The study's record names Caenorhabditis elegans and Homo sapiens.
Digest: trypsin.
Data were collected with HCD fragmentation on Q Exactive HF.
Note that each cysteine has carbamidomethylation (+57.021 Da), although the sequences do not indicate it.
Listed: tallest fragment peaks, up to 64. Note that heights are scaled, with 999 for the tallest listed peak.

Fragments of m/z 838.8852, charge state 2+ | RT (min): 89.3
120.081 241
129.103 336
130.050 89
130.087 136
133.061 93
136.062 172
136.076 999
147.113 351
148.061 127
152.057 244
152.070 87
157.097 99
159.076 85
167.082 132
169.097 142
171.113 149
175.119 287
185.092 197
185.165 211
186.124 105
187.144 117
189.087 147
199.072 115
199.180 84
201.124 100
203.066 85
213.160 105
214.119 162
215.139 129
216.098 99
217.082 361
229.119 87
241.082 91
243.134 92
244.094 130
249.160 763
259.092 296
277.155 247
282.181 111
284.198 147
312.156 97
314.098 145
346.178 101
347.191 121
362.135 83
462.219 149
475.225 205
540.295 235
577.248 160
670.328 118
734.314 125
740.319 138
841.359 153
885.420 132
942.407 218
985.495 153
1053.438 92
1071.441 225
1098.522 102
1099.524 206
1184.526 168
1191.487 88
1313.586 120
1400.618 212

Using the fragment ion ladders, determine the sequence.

The precursor appears at m/z 838.8852 with charge 2+; its neutral mass is 1675.756 Da.

The y ladder begins at 19.018 (water plus a proton) and is read from the C-terminus:
y1 147.113: +128.095 = K
y3 347.191: +200.078 = a gap (could be A + E, in either order)
y4 462.219: +115.028 = D
y5 577.248: +115.029 = D
y6 740.319: +163.071 = Y
y7 841.359: +101.040 = T
y8 942.407: +101.048 = T
y9 1071.441: +129.034 = E
y10 1184.526: +113.085 = L/I
y11 1313.586: +129.060 = E
y12 1400.618: +87.032 = S
What is left from the last y ion to MH+: 276.15 = a gap (could be L/I + Y, in either order)

Combined: [276.15]SELETTYDD[200.078]K. These steps give only the mass of each gap. I and L are not distinguished.

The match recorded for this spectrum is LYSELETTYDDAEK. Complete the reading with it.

LY weighs 276.147, for the gap of 276.15.
AE weighs 200.080, for the gap of 200.078.
Calculated mass 1675.746 Da; observed 1675.756 Da.

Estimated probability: 99%
Identified fragments:
129.10  y1-H2O
130.09  y1-NH3
136.08  Y immonium
147.11  y1
189.09  SE-CO internal
199.07  SE-H2O internal
215.14  EL-CO internal
217.08  SE internal
243.13  EL internal
249.16  a2
277.16  b2
346.18  b3-H2O
347.19  y3
462.22  y4
475.23  b4-H2O
577.25  y5
740.32  y6
841.36  y7
942.41  y8
1053.44  y9-H2O
1071.44  y9
1184.53  y10
1313.59  y11
1400.62  y12